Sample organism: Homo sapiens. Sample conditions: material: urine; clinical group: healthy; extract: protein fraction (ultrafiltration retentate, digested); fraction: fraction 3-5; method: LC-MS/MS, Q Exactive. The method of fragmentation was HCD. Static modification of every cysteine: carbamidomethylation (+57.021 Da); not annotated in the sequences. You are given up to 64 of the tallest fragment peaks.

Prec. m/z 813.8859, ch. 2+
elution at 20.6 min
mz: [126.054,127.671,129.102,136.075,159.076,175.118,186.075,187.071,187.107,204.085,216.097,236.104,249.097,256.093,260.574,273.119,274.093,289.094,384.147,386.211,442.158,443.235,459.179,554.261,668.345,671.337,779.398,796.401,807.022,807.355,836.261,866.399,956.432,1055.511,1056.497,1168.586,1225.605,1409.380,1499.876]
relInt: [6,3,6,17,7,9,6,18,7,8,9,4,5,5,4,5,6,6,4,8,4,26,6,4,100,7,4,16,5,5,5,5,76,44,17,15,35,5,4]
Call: DASQGLVCQPGAGPGGR - 0.99
Modified residues: only the fixed ones
Share of listed intensity explained: 77%
Taxon: Homo sapiens
Measured neutral mass: 1625.757 Da
Order taken from the database: D1-A2, S3-Q4, P10-A12, P14-G16
Fragment assignments: 175.12 y1 | 386.21 y4 | 443.24 y5 | 668.35 y8 | 796.40 y9 | 956.43 y10 | 1055.51 y11 | 1168.59 y12 | 1225.61 y13 | 187.07 b2 | 459.18 b5 | 671.34 b7 | 256.09 b3-H2O | 384.15 b4-H2O | 442.16 b5-NH3 | 554.26 b6-H2O | 159.08 a2 | 216.10 int(SQ) | 273.12 int(SQG) | 289.09 int(CQ)